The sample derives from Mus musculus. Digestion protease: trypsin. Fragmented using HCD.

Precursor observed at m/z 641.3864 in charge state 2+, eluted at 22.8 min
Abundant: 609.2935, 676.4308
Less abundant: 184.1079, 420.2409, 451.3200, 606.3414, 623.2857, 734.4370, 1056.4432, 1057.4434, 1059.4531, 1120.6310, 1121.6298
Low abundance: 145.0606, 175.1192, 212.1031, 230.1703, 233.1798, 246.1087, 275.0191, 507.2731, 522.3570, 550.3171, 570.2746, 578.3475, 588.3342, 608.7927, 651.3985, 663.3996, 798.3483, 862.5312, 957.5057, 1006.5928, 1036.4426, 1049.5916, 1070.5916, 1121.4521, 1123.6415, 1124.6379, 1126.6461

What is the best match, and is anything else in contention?
(tmtpro)-DSVPGAK(tmtpro)
Match confidence: firm, 98%

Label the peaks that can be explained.
420.2409,b1
451.3200,y1
507.2731,b2
522.3570,y2
578.3475,a3
588.3342,b3-H2O
606.3414,b3
676.4308,y4
862.5312,y6

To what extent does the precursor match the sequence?
With a calculated m/z of 641.3865, the error comes to -0.2 ppm.

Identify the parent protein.
WD repeat-containing protein 91 (Wdr91, Q7TMQ7), residues 304 to 310.

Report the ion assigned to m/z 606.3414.
m/z 606.3414 = b3; the first 3 residues (DSV), charge 1+.

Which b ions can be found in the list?
b1, b2 and b3.